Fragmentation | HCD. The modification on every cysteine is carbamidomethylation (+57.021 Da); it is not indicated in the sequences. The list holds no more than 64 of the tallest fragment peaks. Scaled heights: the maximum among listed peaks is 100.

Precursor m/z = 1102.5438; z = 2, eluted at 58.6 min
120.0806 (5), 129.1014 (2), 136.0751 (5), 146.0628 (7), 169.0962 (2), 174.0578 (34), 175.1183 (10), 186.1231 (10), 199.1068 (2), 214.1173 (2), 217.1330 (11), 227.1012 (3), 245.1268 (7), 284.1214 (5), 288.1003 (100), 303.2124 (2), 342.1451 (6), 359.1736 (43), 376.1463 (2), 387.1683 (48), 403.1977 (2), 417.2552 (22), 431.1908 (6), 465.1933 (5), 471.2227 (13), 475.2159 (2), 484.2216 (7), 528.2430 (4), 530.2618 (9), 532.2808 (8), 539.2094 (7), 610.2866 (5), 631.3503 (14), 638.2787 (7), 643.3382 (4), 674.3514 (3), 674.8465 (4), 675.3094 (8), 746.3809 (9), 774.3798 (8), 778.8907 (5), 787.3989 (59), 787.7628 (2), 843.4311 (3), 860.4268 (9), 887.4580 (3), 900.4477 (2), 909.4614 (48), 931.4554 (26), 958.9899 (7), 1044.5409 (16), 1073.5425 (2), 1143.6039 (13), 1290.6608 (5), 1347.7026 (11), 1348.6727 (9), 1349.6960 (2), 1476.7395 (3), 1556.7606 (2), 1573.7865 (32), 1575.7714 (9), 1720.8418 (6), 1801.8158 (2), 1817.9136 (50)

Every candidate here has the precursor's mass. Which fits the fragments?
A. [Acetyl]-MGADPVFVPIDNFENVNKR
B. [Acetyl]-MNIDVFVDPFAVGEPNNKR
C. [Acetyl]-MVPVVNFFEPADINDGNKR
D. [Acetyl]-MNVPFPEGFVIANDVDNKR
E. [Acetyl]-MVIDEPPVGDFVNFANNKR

Option D.

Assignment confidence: firm, 99%
Peak annotations: y(1) (175.1183), y(2) (303.2124), y(3) (417.2552), y(4) (532.2808), y(5) (631.3503), y(6) (746.3809), y(7) (860.4268), y(8) (931.4554), y(9) (1044.5409), y(10) (1143.6039), y(12) (1347.7026), y(12)++ (674.3514), y(13) (1476.7395), y(14) (1573.7865), y(14)++ (787.3989), y(16) (1817.9136), y(16)++ (909.4614), y(17)++ (958.9899), b(1) (174.0578), b(2) (288.1003), b(3) (387.1683), b(4) (484.2216), y(14)-NH3 (1556.7606), y(14)-NH3++ (778.8907), y(16)-H2O++ (900.4477), a(1) (146.0628), a(3) (359.1736), int. NV-CO (186.1231), int. PE-CO (199.1068), int. NV (214.1173), int. PF-CO (217.1330), int. PE (227.1012), int. PF (245.1268), int. PEG (284.1214), int. FPEG (431.1908), int. PFPE (471.2227), int. PFPEG (528.2430), int. PEGFV (530.2618), int. PEGFVI (643.3382), int. PFPEGF (675.3094), immonium F (120.0806)